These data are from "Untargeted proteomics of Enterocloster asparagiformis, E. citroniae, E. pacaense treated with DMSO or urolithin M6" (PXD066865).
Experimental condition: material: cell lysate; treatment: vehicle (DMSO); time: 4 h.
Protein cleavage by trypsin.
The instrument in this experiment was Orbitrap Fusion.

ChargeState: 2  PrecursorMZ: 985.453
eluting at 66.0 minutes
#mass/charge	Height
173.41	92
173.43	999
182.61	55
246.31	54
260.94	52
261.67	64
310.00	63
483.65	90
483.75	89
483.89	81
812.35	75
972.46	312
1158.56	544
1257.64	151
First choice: SSYSSSNVSVSGGSYVTSSK (about even)
Measured neutral mass: 1968.891 Da
Marked peaks: 812.35 = b_8, 972.46 = y_10, 1158.56 = y_12, 1257.64 = y_13